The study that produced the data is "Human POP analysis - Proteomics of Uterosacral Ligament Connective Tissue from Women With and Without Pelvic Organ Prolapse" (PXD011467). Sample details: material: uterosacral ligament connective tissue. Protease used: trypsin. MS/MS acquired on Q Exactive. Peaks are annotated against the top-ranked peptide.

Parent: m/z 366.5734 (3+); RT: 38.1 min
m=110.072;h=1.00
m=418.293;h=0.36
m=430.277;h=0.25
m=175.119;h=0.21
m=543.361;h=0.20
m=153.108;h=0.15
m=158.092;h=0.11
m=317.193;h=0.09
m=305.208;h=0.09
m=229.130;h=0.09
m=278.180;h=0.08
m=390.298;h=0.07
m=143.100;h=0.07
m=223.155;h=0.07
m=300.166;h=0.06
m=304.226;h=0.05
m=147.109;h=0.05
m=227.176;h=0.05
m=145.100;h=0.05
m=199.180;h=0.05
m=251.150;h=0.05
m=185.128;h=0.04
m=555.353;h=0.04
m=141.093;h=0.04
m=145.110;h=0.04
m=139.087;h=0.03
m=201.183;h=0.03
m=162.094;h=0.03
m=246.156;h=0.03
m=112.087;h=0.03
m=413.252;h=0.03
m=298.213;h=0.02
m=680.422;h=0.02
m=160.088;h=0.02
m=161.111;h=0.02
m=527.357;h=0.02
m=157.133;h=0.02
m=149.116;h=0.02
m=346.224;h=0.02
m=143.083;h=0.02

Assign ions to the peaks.
ion	m/z
y1	175.119
y2	246.156
y3	317.193
y4	430.277
y5	543.361
y6	680.422
b1	418.293
b2	555.353
b2++	278.180
y1-NH3	158.092
y2-NH3	229.130
y3-NH3	300.166
y4-NH3	413.252
a1	390.298
a2	527.357
internal AA	143.083
internal LA-CO	157.133
internal LA	185.128
internal LL-CO	199.180
internal HL-CO	223.155
internal LL	227.176
internal HL	251.150
internal LLA	298.213
immonium H	110.072
immonium R-NH3	112.087

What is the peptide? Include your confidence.
[iTRAQ8plex]-IHLLAAR [very high, 99%]

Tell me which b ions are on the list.
b1 and b2.

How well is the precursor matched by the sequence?
Compared with the calculated m/z (366.5747), the error amounts to -3.6 ppm.